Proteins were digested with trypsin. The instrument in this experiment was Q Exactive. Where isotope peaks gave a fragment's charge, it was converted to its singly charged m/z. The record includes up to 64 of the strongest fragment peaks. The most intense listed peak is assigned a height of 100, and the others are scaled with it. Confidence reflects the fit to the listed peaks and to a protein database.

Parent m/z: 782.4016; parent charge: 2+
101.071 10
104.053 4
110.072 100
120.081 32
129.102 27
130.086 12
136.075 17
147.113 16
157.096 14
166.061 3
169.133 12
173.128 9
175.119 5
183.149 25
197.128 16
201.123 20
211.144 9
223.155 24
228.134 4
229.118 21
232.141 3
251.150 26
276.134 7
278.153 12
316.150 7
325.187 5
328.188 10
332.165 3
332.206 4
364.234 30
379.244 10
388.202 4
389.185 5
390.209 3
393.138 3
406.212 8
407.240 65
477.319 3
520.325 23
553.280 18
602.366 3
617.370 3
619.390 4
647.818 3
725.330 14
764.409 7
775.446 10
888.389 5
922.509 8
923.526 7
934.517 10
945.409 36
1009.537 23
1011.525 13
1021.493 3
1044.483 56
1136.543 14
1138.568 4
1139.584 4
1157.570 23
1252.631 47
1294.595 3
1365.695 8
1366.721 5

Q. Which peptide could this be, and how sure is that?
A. [Carbamyl]-LLHIVGYGDFQMK
Probability: 90%
Competing matches: none

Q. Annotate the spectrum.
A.
110.072 → immonium H
407.240 → b3
1044.483 → y9
945.409 → y8
120.081 → immonium F
364.234 → int LHI
129.102 → a1
251.150 → int LH
223.155 → int LH-CO
520.325 → b4
1157.570 → y10
553.280 → y4
136.075 → immonium Y
147.113 → y1
157.096 → b1
725.330 → y6
1011.525 → b9
130.086 → y1-NH3
278.153 → y2
101.071 → immonium Q
379.244 → a3
406.212 → y3
276.134 → int FQ
389.185 → y3-NH3
888.389 → y7
619.390 → b5
104.053 → immonium M
388.202 → y3-H2O
647.818 → y11++
393.138 → int GYGD

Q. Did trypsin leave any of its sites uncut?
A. No missed cleavages.

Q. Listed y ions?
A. y1, y2, y3, y4, y6, y7, y8, y9, y10 and y11.